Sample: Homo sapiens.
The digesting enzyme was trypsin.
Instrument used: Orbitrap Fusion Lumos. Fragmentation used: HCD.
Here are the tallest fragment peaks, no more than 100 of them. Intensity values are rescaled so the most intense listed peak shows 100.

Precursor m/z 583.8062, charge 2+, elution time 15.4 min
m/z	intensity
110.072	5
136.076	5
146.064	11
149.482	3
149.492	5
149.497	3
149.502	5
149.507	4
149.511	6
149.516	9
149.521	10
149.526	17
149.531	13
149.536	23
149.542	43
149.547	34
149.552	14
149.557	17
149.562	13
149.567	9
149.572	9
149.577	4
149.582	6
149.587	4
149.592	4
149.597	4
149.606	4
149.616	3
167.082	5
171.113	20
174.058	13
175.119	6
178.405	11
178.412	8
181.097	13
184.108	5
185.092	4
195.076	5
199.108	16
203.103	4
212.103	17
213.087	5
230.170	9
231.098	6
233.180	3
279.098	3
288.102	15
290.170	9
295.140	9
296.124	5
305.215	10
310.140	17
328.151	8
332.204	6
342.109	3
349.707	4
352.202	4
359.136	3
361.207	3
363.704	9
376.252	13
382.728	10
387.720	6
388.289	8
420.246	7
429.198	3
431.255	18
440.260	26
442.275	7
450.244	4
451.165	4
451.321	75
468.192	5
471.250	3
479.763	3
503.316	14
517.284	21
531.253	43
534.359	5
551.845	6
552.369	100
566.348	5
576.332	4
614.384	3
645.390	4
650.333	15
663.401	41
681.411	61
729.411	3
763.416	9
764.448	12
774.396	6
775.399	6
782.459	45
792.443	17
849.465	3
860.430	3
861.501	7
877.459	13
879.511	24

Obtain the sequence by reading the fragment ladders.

Precursor: m/z 583.8062; charge: 2+; neutral mass: 1165.598 Da.

In the y series, reading runs from the C-terminus and begins at water plus a proton (19.018):
y1 451.321: +432.303 = K(+304.21)
y2 552.369: +101.048 = T
y3 681.411: +129.042 = E
y4 782.459: +101.048 = T
y5 879.511: +97.052 = P
What remains between the final y ion and the whole peptide (MH+)? 287.09 = an unresolved gap

b ladder, starting at 1.007 for a proton, read from the N-terminus:
b1 174.058: +173.051 = M with the terminal +42.01
b2 288.102: +114.044 = N

This spectrum was matched to [+42.0106]-MNPTETK[+304.2071], which has a computed mass of 1165.597 Da.

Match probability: 0.99
Labelled peaks:
ion	m/z
a1	146.064
b1	174.058
b2	288.102
whole tag	305.215
PTE-H2O internal	310.140
PTE internal	328.151
y4-H2O^2	382.728
PTET internal	429.198
y5-H2O^2	431.255
y5^2	440.260
y1	451.321
b4-H2O	468.192
y2-H2O	534.359
y2	552.369
y3-H2O	663.401
y3	681.411
y4-H2O	764.448
y4	782.459
y5-H2O	861.501
y5	879.511